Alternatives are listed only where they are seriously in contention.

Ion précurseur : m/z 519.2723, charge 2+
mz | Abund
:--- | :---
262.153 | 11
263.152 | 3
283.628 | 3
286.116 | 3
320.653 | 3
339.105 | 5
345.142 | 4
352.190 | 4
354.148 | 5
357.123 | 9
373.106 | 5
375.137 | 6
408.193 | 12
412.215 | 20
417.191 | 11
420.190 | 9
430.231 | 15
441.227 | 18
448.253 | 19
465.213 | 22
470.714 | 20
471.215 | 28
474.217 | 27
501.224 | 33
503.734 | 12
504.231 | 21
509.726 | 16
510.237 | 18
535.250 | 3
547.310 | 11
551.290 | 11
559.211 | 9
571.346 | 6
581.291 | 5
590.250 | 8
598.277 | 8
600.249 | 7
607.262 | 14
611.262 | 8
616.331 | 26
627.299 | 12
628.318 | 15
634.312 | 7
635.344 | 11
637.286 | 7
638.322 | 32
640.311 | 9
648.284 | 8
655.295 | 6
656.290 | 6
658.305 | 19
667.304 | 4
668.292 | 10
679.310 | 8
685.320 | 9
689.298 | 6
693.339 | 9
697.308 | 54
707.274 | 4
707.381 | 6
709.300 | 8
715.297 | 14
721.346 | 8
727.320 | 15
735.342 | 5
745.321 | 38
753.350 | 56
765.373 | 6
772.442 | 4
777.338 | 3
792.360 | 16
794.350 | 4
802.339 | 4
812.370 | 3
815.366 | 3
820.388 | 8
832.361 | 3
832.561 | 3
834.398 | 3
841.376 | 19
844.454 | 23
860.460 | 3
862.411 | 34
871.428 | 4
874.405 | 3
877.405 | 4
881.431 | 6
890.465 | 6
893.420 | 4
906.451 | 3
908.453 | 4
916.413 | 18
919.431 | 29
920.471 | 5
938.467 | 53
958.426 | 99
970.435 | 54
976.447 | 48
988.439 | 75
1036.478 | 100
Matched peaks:
m/z 551.29: y4
m/z 638.32: y5 +S
m/z 753.35: y6 +D
m/z 881.43: y7 +K
m/z 441.23: y7²⁺
m/z 938.47: y8 +G
m/z 634.31: b6
m/z 820.39: b7 +W
m/z 735.34: y6-H2O
m/z 874.41: b8-NH3
Likeliest peptide: VGKDSFWAK
Match confidence: 90%
Runners-up: none found
Modifications: none
Formula: C49H72N12O13
Calculated mass: 1036.5342 Da
Cleavages seen: 7 of 8
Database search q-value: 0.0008
Protein match: Drebrin-like protein (DBNL, Q9UJU6)
Neutral mass: 1036.530 Da
Order not shown by the fragments: A8-K9

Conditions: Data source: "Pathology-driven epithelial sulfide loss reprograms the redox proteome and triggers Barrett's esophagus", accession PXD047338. This one is from Homo sapiens. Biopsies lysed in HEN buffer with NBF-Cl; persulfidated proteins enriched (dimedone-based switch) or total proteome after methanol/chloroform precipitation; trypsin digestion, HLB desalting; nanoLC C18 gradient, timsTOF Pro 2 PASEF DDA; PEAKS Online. Recorded for this sample: material: esophageal biopsy. Proteolytic enzyme: trypsin. Measured on timsTOF Pro 2.